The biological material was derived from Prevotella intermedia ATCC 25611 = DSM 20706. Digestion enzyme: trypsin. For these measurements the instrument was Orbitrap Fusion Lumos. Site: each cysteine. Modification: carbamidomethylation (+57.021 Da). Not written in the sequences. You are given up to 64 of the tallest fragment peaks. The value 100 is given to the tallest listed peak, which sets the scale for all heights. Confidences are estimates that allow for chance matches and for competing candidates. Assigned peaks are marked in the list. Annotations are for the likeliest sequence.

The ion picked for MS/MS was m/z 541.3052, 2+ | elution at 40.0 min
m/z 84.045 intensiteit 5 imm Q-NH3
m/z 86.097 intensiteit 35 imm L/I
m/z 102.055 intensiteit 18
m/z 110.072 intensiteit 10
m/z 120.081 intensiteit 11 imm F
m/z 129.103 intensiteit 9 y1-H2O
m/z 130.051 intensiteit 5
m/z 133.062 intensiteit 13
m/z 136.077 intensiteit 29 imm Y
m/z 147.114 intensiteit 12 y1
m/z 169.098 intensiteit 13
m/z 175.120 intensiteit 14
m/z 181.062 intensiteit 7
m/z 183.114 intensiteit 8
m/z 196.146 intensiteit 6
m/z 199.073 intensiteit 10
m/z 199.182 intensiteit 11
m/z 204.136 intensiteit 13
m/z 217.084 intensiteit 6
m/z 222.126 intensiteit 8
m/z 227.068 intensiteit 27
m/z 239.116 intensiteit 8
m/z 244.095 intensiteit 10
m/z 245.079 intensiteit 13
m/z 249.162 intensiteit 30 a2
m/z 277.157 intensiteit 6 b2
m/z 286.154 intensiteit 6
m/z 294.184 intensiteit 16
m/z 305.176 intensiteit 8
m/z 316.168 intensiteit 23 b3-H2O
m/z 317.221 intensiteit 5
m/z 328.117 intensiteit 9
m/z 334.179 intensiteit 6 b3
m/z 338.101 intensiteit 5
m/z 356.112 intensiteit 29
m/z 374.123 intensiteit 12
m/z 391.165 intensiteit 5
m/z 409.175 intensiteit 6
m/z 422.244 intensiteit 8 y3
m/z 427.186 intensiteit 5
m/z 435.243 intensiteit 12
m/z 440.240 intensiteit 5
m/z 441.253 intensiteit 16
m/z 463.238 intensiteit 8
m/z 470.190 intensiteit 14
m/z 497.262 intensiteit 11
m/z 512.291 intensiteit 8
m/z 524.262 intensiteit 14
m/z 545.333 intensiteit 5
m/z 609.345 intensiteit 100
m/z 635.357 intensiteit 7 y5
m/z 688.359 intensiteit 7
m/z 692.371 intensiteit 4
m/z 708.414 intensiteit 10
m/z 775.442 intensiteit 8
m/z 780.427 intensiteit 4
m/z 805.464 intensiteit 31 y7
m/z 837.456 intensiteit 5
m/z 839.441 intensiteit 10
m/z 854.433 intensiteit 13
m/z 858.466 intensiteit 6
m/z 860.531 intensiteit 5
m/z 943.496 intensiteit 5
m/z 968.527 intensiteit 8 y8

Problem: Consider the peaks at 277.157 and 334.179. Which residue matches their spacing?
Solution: The difference is 57.022, which corresponds to glycine (G), residue mass 57.021.

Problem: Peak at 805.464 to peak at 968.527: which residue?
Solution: Between the peaks lies a gap of 163.063, matching tyrosine (Y), for which the residue mass is 163.063.

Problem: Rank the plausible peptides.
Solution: LYGINVFQK (confidence 98%)

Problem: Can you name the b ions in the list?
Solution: b2 and b3.

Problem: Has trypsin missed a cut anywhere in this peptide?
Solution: Missed sites: 0.